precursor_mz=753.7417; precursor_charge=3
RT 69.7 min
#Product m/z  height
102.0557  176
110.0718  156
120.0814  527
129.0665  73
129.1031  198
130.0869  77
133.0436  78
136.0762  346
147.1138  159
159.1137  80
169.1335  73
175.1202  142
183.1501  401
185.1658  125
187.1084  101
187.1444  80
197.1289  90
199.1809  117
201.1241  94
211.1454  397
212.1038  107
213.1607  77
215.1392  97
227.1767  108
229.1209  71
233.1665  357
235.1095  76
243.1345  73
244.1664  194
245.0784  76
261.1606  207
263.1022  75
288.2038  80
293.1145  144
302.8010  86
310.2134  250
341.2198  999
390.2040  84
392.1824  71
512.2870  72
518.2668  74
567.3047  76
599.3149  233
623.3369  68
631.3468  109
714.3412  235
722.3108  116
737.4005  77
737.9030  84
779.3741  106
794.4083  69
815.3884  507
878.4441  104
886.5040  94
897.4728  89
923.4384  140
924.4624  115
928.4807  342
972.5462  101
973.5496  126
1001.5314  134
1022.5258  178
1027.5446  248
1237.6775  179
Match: FLEAGIYEVPIVITDSGNPPK
ID confidence: 0.99
Calculated monoisotopic mass: 2258.1835 Da
Explained intensity: 76%
Backbone bonds with an ion: 16 of 20
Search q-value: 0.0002
Stretches of unproven order: F1-L2, A4-G5, P10-I11, G17-N18
Interpreted peaks: 341.22 [y3] | 120.08 [immonium F] | 815.39 [y8] | 183.15 [PI-CO internal] | 211.15 [PI internal] | 233.17 [a2] | 136.08 [immonium Y] | 928.48 [y9] | 310.21 [VPI internal] | 1027.54 [y10] | 714.34 [y7] | 599.31 [y6] | 261.16 [b2] | 129.10 [y1-H2O] | 244.17 [y2] | 1237.68 [y12] | 1022.53 [b9] | 102.06 [immonium E] | 147.11 [y1] | 293.11 [YE internal] | 923.44 [b8] | 185.17 [IV-CO internal] | 631.35 [b6] | 212.10 [NP internal] | 215.14 [IT internal] | 201.12 [EV-CO internal] | 197.13 [VP internal] | 390.20 [b3] | 187.14 [IT-CO internal] | 213.16 [IV internal] | 130.09 [y1-NH3] | 518.27 [b5] | 243.13 [LE internal] | 169.13 [VP-CO internal] | 129.07 [AG internal] | 512.29 [y5] | 229.12 [EV internal] | 392.18 [YEV internal] | 794.41 [b7]

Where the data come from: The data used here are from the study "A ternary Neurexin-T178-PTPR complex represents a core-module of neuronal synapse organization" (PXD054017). Species listed for the study: Mus musculus and Rattus norvegicus. Protein cleavage by trypsin. Precursor fragmentation: HCD.